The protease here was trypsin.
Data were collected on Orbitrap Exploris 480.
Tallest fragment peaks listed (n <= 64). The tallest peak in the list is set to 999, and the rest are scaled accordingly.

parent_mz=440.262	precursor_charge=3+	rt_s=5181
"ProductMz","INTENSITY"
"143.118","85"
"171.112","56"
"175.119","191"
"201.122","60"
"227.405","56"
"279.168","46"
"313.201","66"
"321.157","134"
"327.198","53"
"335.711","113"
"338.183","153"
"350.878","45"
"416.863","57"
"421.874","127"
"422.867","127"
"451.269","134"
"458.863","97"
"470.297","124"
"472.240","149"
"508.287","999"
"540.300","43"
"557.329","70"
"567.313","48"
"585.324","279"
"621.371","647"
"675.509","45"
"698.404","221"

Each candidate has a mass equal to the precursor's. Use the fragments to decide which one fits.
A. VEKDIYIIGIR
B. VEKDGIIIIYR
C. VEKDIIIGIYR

C
Matching b and y ions: 3 for A, 4 for B and 8 for C.

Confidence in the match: confident, 99%
Matched peaks: 508.287 -> y4; 621.371 -> y5; 585.324 -> b5; 698.404 -> b6; 175.119 -> y1; 338.183 -> y2; 472.240 -> b4; 321.157 -> y2-17; 451.269 -> y3; 470.297 -> int KDII; 143.118 -> int IG-28; 557.329 -> a5; 201.122 -> a2; 171.112 -> int IG; 567.313 -> b5-18